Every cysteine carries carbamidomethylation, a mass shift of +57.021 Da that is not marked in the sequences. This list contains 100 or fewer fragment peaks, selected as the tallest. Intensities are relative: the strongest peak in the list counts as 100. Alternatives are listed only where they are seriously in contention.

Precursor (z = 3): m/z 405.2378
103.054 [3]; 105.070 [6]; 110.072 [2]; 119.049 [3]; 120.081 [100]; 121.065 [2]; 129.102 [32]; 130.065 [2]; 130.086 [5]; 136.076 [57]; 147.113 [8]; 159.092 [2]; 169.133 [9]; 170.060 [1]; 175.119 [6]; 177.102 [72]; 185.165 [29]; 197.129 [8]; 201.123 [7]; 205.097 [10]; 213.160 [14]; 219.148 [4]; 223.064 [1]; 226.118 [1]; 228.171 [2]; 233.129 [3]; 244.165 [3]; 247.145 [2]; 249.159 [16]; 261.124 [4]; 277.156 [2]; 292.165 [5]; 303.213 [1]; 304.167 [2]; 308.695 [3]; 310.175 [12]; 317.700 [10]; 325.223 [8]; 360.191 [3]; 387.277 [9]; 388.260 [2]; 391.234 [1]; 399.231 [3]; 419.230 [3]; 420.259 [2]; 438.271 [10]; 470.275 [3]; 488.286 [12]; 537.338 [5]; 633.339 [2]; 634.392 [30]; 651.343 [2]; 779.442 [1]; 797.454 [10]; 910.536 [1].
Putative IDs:
1. GFVLYPVKYK - 99%
Modified residues: none; Elemental formula: C62H92N12O13; Backbone bonds with an ion: 8 of 9; From protein: DNA-directed RNA polymerase II subunit RPB7 (POLR2G, P62487); Location: 64-73
Peak identities: 120.081: Imm-F, 129.102: y1-H2O, 130.086: y1-NH3, 136.076: Imm-Y, 147.113: y1, 169.133: internal-PV-CO, 177.102: a2, 185.165: internal-VL-CO, 197.129: internal-PV, 205.097: b2, 213.160: internal-VL, 219.148: internal-FV-CO, 228.171: internal-VK, 233.129: internal-YP-CO, 247.145: internal-FV, 249.159: internal-LY-CO, 261.124: internal-YP, 277.156: internal-LY, 292.165: y2-H2O, 304.167: b3, 310.175: y2, 317.700: y5++, 325.223: internal-PVK, 360.191: internal-YPV, 391.234: internal-VKY, 399.231: y6++, 420.259: y3-H2O, 438.271: y3, 488.286: internal-YPVK, 537.338: y4, 634.392: y5, 797.454: y6, 910.536: y7

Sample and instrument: Organism(s): Homo sapiens. Experimental condition: material: peripheral blood mononuclear cells; treatment: untreated control; extract: nuclear proteins; method: Q Exactive LC-MS/MS. Protease: trypsin. Spectra were acquired by HCD fragmentation.